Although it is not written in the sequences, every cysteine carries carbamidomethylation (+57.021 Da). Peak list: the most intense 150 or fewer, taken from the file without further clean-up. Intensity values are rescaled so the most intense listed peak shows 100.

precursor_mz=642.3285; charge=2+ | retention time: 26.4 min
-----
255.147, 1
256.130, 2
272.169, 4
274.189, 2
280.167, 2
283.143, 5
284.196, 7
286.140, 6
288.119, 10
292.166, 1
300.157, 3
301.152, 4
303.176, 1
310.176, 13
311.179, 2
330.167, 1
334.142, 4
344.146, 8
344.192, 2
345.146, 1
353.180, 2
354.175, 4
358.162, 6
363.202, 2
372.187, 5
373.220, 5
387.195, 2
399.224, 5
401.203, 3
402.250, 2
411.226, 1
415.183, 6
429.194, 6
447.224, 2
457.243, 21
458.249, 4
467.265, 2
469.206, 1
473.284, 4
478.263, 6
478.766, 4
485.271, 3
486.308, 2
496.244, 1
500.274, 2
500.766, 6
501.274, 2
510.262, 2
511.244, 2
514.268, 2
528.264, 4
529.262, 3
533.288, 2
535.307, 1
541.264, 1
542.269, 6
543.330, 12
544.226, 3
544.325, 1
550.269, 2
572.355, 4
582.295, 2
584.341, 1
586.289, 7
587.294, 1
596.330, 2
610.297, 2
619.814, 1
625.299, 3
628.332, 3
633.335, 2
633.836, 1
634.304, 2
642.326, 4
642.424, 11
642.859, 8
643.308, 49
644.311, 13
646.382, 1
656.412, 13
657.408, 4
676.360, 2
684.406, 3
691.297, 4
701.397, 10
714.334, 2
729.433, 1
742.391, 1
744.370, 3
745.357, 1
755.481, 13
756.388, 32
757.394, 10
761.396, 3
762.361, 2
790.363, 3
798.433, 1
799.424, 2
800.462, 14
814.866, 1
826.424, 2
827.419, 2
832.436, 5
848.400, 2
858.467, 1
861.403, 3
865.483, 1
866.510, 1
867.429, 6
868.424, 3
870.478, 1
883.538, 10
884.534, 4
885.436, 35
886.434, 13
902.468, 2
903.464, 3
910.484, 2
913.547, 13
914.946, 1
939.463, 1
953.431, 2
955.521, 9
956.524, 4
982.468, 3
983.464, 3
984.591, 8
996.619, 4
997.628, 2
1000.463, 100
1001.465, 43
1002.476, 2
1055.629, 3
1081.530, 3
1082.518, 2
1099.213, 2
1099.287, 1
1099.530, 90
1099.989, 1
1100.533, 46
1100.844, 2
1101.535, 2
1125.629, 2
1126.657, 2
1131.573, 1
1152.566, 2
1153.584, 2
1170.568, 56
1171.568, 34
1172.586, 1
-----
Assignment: IAVDELGEFYK
Estimated probability: 0.99
Other contenders: none in contention
Modified residues: none
Elemental formula: C60H90N12O19
Bonds covered: 8 of 10
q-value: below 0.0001
Neutral mass: 1282.642 Da
Fragment assignments:
- 284.196: b3
- 286.140: internal AVD
- 292.166: y2-H2O
- 300.157: internal ELG
- 310.176: y2
- 311.179: y2 iso1
- 334.142: internal GEF
- 344.146: internal VDE
- 345.146: internal VDE iso1
- 358.162: internal DEL
- 399.224: b4
- 415.183: internal AVDE
- 429.194: internal ELGE
- 447.224: internal LGEF
- 457.243: y3
- 458.249: y3 iso1
- 500.274: a5
- 501.274: a5 iso1
- 528.264: b5
- 541.264: y9-H2O^2
- 550.269: y9^2
- 586.289: y4
- 587.294: y4 iso1
- 625.299: y5-H2O
- 642.326: precursor^2
- 756.388: y6
- 757.394: y6 iso1
- 867.429: y7-H2O
- 868.424: y7-H2O iso1
- 885.436: y7
- 886.434: y7 iso1
- 1000.463: y8
- 1001.465: y8 iso1
- 1002.476: y8 iso2
- 1081.530: y9-H2O
- 1099.530: y9
- 1100.533: y9 iso1
- 1101.535: y9 iso2
- 1152.566: y10-H2O
- 1170.568: y10
- 1171.568: y10 iso1
Probably co-isolated: SAELQVLGLTPR (2+, m/z 642.37): y2 272.169, b3 288.119, y3 373.220, b4 401.203, b5 529.262, b6 628.332, y6 656.412, y7 755.481, b8 798.433, y8 883.538, y9 996.619

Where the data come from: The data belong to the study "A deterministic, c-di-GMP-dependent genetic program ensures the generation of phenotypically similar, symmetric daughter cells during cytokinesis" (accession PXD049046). Derived from Myxococcus xanthus. The study asks how the diguanylate cyclase DmxA is recruited to the cell division site in Myxococcus xanthus and how its cytokinesis-timed c-di-GMP burst yields phenotypically similar daughter cells. Proximity labelling with miniTurbo-tagged baits (DmxA, FtsK) versus an sfGFP-miniTurbo control was used in cephalexin-treated cells to find divisome partners. The sample: material: cells; treatment: biotin 100 µM and cephalexin 35 µg/ml; time: 4 h; medium: 1% CTT liquid medium; extract: streptavidin enrichment of biotinylated proteins, on-bead tryptic digest. The proteins were cleaved with trypsin. Spectra from Orbitrap Exploris 480, fragmentation method HCD.